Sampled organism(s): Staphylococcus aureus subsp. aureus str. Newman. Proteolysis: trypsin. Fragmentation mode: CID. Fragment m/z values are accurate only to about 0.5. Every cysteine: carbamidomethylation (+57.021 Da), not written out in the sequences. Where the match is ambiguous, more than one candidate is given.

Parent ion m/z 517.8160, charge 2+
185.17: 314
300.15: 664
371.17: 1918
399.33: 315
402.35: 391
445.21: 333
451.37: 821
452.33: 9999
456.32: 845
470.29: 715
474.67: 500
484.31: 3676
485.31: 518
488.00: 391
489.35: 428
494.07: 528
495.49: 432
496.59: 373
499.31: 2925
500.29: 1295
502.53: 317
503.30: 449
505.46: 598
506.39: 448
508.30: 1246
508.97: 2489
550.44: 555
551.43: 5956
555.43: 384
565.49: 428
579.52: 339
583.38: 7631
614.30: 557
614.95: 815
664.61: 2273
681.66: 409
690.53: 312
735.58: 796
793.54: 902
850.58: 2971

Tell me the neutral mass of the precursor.
That works out to 1033.617 Da: (m/z − 1.00728) × 2.

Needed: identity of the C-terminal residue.
Arginine, R.

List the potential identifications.
AIDALVPIGR[+10.0083] [99%]

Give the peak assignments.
[(452.33, "y4"), (551.43, "y5"), (664.61, "y6"), (735.58, "y7"), (300.15, "b3"), (371.17, "b4"), (484.31, "b5"), (583.38, "b6"), (793.54, "b8"), (565.49, "b6-H2O"), (456.32, "a5"), (555.43, "a6"), (850.58, "y8 or b9"), (508.97, "parent-H2O²⁺"), (485.31, "b5 M+1")]

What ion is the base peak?
Peak m/z 452.33 -> y4: the last 4 residues (PIGR), charge 1+.